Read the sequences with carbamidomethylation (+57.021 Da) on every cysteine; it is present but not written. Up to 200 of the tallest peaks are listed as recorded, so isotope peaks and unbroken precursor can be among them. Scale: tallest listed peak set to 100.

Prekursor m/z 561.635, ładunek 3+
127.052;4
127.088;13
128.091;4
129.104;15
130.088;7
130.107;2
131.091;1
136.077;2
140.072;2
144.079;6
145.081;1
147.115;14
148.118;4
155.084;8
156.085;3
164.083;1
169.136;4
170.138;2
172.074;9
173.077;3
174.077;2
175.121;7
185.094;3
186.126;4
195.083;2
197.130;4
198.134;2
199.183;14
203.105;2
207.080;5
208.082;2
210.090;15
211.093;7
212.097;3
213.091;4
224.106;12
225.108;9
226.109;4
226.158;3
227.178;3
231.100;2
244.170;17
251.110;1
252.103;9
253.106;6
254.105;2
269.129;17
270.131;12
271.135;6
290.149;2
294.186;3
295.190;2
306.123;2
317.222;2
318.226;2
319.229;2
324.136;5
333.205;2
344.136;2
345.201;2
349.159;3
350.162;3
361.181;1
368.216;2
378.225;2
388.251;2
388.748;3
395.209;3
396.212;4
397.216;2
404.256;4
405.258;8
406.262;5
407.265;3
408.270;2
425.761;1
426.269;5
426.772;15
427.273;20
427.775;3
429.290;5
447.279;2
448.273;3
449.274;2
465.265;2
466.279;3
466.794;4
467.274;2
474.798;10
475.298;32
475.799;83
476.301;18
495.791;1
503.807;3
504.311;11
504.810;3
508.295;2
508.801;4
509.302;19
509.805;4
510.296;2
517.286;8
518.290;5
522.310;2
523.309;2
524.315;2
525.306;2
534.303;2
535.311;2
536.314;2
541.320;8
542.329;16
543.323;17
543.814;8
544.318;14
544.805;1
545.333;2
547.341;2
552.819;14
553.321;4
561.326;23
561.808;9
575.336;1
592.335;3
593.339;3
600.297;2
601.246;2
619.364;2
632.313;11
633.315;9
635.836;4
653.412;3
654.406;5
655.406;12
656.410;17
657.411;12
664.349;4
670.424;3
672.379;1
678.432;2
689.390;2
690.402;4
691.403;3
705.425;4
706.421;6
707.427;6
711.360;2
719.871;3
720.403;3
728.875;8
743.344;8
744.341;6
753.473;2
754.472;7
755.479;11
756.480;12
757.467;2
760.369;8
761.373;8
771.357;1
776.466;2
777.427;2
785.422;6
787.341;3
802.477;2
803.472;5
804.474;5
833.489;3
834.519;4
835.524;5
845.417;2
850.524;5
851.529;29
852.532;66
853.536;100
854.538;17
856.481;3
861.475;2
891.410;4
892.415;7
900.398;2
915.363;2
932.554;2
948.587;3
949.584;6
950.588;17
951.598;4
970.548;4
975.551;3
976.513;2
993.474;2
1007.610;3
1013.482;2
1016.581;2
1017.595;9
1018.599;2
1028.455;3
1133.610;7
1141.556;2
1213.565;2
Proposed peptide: IIEGHYNGEQLGKPK
Match probability: 90%
Modifications: none
Formula: C75H119N21O23
Explained intensity: 10%
Cleavages seen: 11 of 14
Organism: Mus musculus
Observed mass: 1681.883 Da
Stretches of unproven order: N7-E9, G12-K13
Peaks accounted for: 129.104 -> y1-H2O, 130.088 -> y1-NH3, 130.107 -> y1-H2O isotope, 131.091 -> y1-NH3 isotope, 136.077 -> immonium Y, 147.115 -> y1, 148.118 -> y1 isotope, 199.183 -> a2, 226.158 -> y2-H2O, 227.178 -> b2, 244.170 -> y2, 429.290 -> y4, 635.836 -> y11++, 653.412 -> y6-NH3, 664.349 -> y12++, 670.424 -> y6, 711.360 -> b13-H2O++, 719.871 -> y13-H2O++, 728.875 -> y13++, 785.422 -> y14++, 970.548 -> y9, 1013.482 -> b9, 1133.610 -> y10, 1141.556 -> b10

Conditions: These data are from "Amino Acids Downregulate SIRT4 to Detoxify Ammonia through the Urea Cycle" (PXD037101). The sample analysed here came from Mus musculus. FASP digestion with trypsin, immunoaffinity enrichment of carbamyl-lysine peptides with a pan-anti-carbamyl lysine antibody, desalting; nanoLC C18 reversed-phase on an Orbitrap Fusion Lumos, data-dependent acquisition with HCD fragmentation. Conditions of this sample: material: liver; extract: carbamyl-lysine peptide immunoenrichment. Digestion: trypsin. Note that the data were acquired on Orbitrap Fusion Lumos with HCD fragmentation.